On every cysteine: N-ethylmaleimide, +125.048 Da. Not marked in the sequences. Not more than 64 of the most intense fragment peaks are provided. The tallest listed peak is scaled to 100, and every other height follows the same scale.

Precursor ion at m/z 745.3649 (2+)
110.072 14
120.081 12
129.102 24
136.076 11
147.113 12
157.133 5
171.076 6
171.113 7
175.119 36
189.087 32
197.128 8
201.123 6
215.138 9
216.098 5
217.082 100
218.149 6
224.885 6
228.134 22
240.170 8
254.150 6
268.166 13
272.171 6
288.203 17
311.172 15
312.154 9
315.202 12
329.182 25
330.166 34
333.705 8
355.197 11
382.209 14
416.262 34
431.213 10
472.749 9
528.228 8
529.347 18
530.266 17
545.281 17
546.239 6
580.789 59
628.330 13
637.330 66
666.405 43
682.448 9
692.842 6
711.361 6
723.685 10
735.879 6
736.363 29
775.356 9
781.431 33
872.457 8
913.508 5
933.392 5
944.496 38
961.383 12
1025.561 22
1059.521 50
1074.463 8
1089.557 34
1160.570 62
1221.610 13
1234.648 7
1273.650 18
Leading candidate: SELTDYDHIQLR
Assignment confidence: almost certain
Calculated monoisotopic mass: 1488.7209 Da
Error: -3.8 ppm
Intensity explained: 68%
Bonds covered: 10 of 11
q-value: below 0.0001
From protein: Nucleolar pre-ribosomal-associated protein 1 (Dmel\CG12499, Q9VD07)
Location: 1919-1930
Assignments:
110.072 14 immonium H
120.081 12 unassigned
129.102 24 unassigned
136.076 11 immonium Y
147.113 12 unassigned
157.133 5 unassigned
171.076 6 unassigned
171.113 7 unassigned
175.119 36 y1
189.087 32 a2
197.128 8 int. LT-H2O
201.123 6 unassigned
215.138 9 int. LT
216.098 5 unassigned
217.082 100 b2
218.149 6 unassigned
224.885 6 unassigned
228.134 22 unassigned
240.170 8 unassigned
254.150 6 unassigned
268.166 13 unassigned
272.171 6 unassigned
288.203 17 y2
311.172 15 unassigned
312.154 9 b3-H2O
315.202 12 unassigned
329.182 25 unassigned
330.166 34 b3
333.705 8 unassigned
355.197 11 unassigned
382.209 14 unassigned
416.262 34 y3
431.213 10 b4
472.749 9 y7^2
528.228 8 b5-H2O
529.347 18 y4
530.266 17 y8^2
545.281 17 unassigned
546.239 6 b5
580.789 59 y9^2
628.330 13 y10-H2O^2
637.330 66 y10^2
666.405 43 y5
682.448 9 unassigned
692.842 6 y11-H2O^2
711.361 6 unassigned
723.685 10 unassigned
735.879 6 unassigned
736.363 29 parent-H2O^2
775.356 9 unassigned
781.431 33 y6
872.457 8 unassigned
913.508 5 unassigned
933.392 5 a8
944.496 38 y7
961.383 12 b8
1025.561 22 unassigned
1059.521 50 y8
1074.463 8 unassigned
1089.557 34 unassigned
1160.570 62 y9
1221.610 13 unassigned
1234.648 7 unassigned
1273.650 18 y10

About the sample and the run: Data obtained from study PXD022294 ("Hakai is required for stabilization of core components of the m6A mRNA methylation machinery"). Organism of origin: Drosophila melanogaster. Conditions of this sample: strain: S2R+; material: cells; genotype: control knockdown (lacZ dsRNA). Cleavage enzyme: trypsin. Spectra were acquired by HCD fragmentation; the instrument was Q Exactive Plus.